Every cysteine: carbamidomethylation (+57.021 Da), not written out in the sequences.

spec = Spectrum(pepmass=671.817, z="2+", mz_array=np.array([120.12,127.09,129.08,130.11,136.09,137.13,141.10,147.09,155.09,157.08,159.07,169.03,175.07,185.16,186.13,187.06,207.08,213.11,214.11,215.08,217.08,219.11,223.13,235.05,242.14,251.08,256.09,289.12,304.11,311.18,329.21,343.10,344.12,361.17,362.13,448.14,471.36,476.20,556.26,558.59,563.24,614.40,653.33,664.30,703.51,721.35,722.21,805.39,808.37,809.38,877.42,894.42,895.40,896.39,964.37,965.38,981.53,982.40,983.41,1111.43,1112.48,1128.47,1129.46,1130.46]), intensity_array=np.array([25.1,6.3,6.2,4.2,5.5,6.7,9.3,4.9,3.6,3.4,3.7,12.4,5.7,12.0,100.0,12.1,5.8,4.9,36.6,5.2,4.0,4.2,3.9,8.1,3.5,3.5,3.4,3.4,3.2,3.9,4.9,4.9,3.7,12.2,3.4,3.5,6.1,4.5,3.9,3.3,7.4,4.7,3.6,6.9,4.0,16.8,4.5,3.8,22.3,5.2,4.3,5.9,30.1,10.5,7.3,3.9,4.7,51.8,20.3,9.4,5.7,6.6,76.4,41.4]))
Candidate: NVFSSSGTSFSGR(+10.01)
Conf.: almost certain
PTMs: a heavy SILAC label on R13 | Chemical formula: C50[13C]6H85N13[15N]4O21 | Monoisotopic mass: 1341.6189 Da | Intensity explained: 73% | Cleavages seen: 11 of 12 | Species: Homo sapiens
Marked peaks: Imm-F 120.12, y1 185.16, a2 186.13, b2 214.11, y2 242.14, y3-H2O 311.18, y3 329.21, b3-H2O 343.10, b3 361.17, b3 isotope 362.13, y4 476.20, y5 563.24, y6 664.30, y7 721.35, y7 isotope 722.21, y8 808.37, y8 isotope 809.38, y9-H2O 877.42, y9 895.40, y9 isotope 896.39, y10-H2O 964.37, y10 982.40, y10 isotope 983.41, y11-H2O 1111.43, y11 1129.46, y11 isotope 1130.46

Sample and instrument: The specimen is from Homo sapiens. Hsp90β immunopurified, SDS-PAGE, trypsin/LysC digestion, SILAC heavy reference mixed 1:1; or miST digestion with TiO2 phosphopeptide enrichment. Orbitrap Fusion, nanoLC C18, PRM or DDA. Acquisition was done on Orbitrap Fusion. Fragments were measured at unit resolution, so match them within 0.5 m/z.